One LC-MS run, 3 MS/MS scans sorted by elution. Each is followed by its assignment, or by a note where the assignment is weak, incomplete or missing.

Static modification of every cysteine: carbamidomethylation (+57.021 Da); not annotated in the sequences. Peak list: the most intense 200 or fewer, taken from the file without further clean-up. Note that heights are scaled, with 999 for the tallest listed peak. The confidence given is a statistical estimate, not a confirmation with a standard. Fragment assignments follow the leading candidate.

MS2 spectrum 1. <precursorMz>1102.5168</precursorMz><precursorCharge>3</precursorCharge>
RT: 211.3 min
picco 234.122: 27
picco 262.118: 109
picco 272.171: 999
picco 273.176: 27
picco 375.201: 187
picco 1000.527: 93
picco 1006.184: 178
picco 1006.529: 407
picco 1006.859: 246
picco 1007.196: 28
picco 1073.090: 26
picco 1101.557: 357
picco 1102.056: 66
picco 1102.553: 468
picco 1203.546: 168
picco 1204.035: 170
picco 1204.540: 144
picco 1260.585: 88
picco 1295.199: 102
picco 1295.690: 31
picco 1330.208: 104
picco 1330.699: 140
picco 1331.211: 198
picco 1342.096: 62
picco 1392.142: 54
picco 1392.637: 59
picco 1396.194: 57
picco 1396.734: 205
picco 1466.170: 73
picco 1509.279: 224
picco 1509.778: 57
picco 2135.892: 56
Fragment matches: 272.17: y2 +PR | 1203.55: y22 2+ | 1392.14: y25 2+ +TYL | 262.12: b2 +NF | 375.20: b3 +L | 234.12: a2 | 273.18: y2 13C | 1392.64: y25 2+ 13C
Match: NFLFTYLGQANGEFTQRPDAQMPAGYDPR as its M+1 isotope, 35% or NFLFTYLGQAN(deam)GEFTQRPDAQMPAGYDPR, 15% or something else, 50%
Neutral mass: 3304.529 Da (M+1 peak)

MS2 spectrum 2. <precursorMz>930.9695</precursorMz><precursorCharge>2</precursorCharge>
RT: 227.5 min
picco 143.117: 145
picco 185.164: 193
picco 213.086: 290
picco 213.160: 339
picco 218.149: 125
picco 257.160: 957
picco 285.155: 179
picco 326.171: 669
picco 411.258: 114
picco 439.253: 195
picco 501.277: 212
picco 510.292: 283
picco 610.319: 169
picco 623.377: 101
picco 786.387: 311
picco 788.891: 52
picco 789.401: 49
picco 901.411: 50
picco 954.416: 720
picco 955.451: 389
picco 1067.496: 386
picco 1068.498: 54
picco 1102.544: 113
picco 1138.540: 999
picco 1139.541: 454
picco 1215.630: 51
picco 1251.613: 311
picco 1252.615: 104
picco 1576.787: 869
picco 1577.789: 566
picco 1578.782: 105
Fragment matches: 218.15: y2 +AK | 954.42: y9 | 1067.50: y10 +I | 1138.54: y11 +A | 1251.61: y12 +I | 1576.79: y15 +PDL | 788.89: y15 2+ | 285.16: b4 | 610.32: b7 +PDL | 257.16: a4 | 213.09: internal PD | 326.17: internal IPD | 439.25: internal IPDL | 510.29: internal PDLIA | 623.38: internal PDLIAI | 1068.50: y10 13C | 1139.54: y11 13C | 1252.62: y12 13C | 1577.79: y15 13C | 1578.78: y15 13C2
Match: GGGIPDLIAIYQDASGN(deam)AK, 75% or GGGIPDLIAIYQ(deam)DASGNAK, 10%
Protein: Ketol-acid reductoisomerase (NADP(+)) (ilvC, Q88DZ0)
Neutral mass: 1859.924 Da

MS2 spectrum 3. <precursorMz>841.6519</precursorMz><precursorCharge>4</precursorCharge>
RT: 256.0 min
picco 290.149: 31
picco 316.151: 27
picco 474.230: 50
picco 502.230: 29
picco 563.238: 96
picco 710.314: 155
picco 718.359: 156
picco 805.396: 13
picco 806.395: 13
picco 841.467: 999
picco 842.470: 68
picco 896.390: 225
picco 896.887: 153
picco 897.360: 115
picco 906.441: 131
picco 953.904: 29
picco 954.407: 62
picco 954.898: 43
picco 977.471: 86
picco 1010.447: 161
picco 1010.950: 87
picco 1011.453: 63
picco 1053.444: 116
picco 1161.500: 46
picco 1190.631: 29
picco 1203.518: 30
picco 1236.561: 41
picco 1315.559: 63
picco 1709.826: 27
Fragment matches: 563.24: y5 | 710.31: y6 +F | 1053.44: y9 +DDL | 1315.56: y11 +YV | 290.15: b3 +AFA | 1709.83: b16 | 805.40: y7-H2O | 806.40: y7-H2O 13C
Match: AFAAGADIKEMAELQYPQIYVDDLFSDADR as its M+1 isotope, 60% or something else, 40%
Neutral mass: 3362.578 Da (M+1 peak)

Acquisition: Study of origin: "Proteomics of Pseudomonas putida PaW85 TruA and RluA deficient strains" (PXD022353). organism=Pseudomonas putida KT2440. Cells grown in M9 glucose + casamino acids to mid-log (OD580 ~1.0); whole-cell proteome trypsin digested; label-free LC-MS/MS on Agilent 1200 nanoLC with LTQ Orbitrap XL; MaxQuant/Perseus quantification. Conditions of this sample: strain: PaW85 (KT2440 isogenic); material: whole cells; genotype: truA deletion; medium: M9 glucose + casamino acids; time: mid-log phase. The protein sample was treated with trypsin for digestion. MS used: LTQ Orbitrap XL.